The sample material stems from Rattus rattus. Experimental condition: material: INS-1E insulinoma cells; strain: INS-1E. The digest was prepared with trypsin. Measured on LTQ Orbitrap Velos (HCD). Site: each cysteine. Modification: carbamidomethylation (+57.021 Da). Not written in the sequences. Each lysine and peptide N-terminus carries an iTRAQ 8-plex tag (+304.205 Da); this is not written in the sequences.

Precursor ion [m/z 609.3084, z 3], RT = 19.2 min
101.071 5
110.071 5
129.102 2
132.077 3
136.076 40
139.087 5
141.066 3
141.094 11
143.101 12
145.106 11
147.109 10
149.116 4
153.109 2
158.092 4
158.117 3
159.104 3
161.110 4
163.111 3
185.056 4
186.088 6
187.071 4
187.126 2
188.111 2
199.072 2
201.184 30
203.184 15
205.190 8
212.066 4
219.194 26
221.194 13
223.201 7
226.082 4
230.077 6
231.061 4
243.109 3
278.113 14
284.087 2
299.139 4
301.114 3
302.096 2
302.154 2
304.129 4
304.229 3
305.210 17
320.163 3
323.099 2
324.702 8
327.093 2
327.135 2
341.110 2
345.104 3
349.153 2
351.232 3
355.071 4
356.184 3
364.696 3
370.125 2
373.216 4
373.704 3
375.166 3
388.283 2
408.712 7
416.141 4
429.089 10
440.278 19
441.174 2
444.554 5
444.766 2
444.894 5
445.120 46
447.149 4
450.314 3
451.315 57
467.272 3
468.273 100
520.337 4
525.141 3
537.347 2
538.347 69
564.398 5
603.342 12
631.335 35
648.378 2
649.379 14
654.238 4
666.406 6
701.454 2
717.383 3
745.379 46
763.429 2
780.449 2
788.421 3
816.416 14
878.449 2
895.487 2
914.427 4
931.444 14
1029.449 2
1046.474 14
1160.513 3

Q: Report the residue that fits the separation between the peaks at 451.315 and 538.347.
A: The two peaks differ by 87.032; this matches serine (S), residue mass 87.032.

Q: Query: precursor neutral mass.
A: First m/z − 1.00728, then × 3: 1824.903 Da.

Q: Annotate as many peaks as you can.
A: y1 +K 451.315; y2 +S 538.347; y3 +Q 666.406; y4 +N 780.449; b1 +Y 468.273; b2 +Y 631.335; b3 +N 745.379; b4 +A 816.416; b5 +D 931.444; b6 +D 1046.474; b7 +N 1160.513; y2-18 520.337; y3-17 649.379; y3-18(2+) 324.702; y4-17 763.429; y5-17 878.449; b5-17 914.427; b6-17 1029.449; a1 440.278; a2 603.342; a3 717.383; a4 788.421; int. NA-28 158.092; int. NA 186.088; int. AD 187.071; int. DN 230.077; int. DD 231.061; int. NQ 243.109; int. YN 278.113; int. NAD 301.114; int. ADD 302.096; int. DDN 345.104; int. YNA 349.153; int. NADD 416.141; Imm-Q 101.071; Imm-Y 136.076; whole tag 305.210

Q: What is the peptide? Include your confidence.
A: {"YYNADDNQSK": "99%"}

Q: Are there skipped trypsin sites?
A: No.

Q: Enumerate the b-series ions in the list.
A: b1, b2, b3, b4, b5, b6 and b7.

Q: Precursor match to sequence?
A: The calculated m/z is 609.3107, so the error is -3.8 ppm.